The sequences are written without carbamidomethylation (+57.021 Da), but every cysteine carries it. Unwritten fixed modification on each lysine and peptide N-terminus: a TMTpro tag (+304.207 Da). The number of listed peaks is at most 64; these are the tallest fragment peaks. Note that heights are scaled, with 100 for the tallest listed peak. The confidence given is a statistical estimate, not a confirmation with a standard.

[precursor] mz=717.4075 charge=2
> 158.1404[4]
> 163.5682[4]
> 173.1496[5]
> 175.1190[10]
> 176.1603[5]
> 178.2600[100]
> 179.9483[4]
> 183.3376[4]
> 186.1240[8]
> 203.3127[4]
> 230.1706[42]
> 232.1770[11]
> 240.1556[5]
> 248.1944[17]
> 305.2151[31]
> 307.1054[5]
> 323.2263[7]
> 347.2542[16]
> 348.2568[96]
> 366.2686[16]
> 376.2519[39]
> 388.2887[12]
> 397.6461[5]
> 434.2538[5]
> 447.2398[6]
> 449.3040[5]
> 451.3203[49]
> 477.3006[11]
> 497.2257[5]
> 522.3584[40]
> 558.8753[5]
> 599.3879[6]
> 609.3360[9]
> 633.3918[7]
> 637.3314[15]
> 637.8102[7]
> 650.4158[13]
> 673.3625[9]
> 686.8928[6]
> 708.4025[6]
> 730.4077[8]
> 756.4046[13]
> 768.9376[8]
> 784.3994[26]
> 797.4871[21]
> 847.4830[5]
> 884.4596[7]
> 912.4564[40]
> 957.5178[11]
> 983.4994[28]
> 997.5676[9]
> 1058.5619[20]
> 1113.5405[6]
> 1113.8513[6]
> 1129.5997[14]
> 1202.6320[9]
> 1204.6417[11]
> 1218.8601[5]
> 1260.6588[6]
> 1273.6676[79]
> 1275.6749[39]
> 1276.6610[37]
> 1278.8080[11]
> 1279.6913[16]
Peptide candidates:
  ATCFQAK, very high
Precursor error: +0.8 ppm; Taxon: Mus musculus; Observed mass: 1432.800 Da
Assigned peaks: 451.32 y1 | 522.36 y2 | 650.42 y3 | 797.49 y4 | 957.52 y5 | 1058.56 y6 | 376.25 b1 | 477.30 b2 | 637.33 b3 | 784.40 b4 | 912.46 b5 | 983.50 b6 | 633.39 y3-NH3 | 348.26 a1 | 449.30 a2 | 609.34 a3 | 756.40 a4 | 884.46 a5 | 708.40 prec-H2O++ | 305.22 tag ion

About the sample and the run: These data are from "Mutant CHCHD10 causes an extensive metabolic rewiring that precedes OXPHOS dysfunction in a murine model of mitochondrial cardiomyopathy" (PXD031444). The sample originates from Mus musculus. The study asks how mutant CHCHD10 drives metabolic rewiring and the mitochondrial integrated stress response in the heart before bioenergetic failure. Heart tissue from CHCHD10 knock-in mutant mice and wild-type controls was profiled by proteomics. Sample conditions: material: heart. Protease for the digest: trypsin. The mass spectrometer used was Orbitrap Fusion Lumos, with HCD as the fragmentation method.